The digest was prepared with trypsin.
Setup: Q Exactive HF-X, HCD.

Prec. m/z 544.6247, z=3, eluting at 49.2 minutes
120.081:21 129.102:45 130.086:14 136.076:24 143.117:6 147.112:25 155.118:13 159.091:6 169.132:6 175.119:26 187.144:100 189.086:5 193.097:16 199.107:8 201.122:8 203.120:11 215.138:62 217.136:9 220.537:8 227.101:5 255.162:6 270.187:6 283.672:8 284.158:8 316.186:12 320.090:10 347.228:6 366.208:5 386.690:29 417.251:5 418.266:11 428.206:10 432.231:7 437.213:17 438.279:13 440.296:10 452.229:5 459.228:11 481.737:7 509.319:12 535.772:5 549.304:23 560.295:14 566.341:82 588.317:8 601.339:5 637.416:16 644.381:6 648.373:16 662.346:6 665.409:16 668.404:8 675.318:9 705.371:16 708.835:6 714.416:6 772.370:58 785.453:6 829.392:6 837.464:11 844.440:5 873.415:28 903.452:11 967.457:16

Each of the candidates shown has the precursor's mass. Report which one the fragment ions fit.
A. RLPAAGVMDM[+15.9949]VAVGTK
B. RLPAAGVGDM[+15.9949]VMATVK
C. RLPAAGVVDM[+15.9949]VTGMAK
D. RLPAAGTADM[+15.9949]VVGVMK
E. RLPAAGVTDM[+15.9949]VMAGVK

Pick B, RLPAAGVGDM[+15.9949]VMATVK.

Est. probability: 99%
Fragment matches: {"y1-H2O": 129.102, "y1-NH3": 130.086, "y1": 147.112, "b3-H2O++": 175.119, "y4-NH3++": 201.122, "b5++": 255.162, "b6++": 283.672, "internal-GDM[+15.9949]": 320.090, "y3": 347.228, "y4": 418.266, "b4": 438.279, "b5": 509.319, "y5": 549.304, "b6": 566.341, "a7": 637.416, "y6": 648.373, "b7": 665.409, "b9": 837.464, "y9": 967.457}